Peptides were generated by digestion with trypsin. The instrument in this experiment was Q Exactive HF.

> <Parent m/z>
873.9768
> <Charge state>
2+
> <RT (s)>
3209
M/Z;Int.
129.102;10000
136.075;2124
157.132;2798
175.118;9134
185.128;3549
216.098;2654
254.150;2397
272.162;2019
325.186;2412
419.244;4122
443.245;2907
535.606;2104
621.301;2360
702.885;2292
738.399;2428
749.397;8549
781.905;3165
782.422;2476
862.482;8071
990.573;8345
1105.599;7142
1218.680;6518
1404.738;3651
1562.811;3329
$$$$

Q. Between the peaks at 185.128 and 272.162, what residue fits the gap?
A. The distance between the peaks is 87.034, which fits the residue mass of serine (S), 87.032.

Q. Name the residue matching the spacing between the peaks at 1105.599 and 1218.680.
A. The gap amounts to 113.081; the matching residue is leucine or isoleucine (L/I) at residue mass 113.084.

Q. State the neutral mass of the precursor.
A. 1745.939 Da, the result of (m/z minus 1.00728) times 2.

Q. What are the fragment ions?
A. [(175.118, "y1"), (621.301, "y5"), (749.397, "y6"), (862.482, "y7"), (990.573, "y8"), (1105.599, "y9"), (1218.680, "y10"), (1404.738, "y12"), (702.885, "y12++"), (738.399, "y13++"), (1562.811, "y14"), (781.905, "y14++"), (185.128, "b2"), (272.162, "b3"), (443.245, "b9++"), (254.150, "b3-H2O"), (325.186, "b4-H2O"), (157.132, "a2"), (216.098, "int(SAG)")]

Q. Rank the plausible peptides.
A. ALSAGELDKIKADM(+15.99)IR
P(correct): 0.99

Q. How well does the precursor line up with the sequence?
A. Referenced to the computed m/z of 873.9746, the error is +2.6 ppm.

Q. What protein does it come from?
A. NADH dehydrogenase subunit E (SAMN04488557_2063, A0A1I7NGG6, Hyphomicrobium facile), residues 269 to 284.

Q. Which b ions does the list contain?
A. b2, b3 and b9.

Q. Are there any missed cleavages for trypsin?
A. The sequence shows 2: after K9 and K11.